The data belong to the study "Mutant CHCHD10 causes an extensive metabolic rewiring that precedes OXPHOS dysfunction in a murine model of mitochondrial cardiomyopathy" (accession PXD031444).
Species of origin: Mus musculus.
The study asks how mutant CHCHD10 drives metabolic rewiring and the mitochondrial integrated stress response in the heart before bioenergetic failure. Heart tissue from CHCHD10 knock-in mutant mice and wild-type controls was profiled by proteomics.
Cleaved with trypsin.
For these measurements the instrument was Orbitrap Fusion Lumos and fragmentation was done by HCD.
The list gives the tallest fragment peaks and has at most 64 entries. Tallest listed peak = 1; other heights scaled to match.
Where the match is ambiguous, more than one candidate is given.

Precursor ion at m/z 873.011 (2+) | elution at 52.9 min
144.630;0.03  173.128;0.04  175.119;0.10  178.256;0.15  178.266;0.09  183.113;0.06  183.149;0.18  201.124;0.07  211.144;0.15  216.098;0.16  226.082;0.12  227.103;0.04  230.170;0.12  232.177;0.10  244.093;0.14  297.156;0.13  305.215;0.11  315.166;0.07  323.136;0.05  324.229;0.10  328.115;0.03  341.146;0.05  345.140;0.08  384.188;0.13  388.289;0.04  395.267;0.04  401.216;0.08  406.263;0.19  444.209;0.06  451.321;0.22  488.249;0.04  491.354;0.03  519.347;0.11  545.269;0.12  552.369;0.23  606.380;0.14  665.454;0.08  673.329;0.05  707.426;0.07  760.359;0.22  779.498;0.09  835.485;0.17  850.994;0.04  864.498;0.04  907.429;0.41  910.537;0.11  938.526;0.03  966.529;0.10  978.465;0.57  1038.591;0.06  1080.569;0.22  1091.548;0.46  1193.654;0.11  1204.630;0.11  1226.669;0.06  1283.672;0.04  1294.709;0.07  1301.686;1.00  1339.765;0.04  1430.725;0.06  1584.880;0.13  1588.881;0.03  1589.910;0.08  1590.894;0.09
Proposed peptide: (tmtpro)-TLSTQMNITK(tmtpro) [0.99]
Modifications: a TMTpro tag on the N-terminus and a TMTpro tag on K10
Calculated monoisotopic mass: 1744.0050 Da
Backbone bonds with an ion: 9 of 9
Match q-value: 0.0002
Organism: Mus musculus
Precursor neutral mass: 1744.007 Da
Assigned peaks: intact tag = 305.215; b1 = 406.263; y1 = 451.321; a2 = 491.354; b2 = 519.347; y2 = 552.369; b3 = 606.380; y3 = 665.454; b4 = 707.426; y4 = 779.498; b5 = 835.485; precursor-17(2+) = 864.498; y5 = 910.537; a6 = 938.526; b6 = 966.529; y6 = 1038.591; b7 = 1080.569; b8 = 1193.654; y8 = 1226.669; b9 = 1294.709; y9 = 1339.765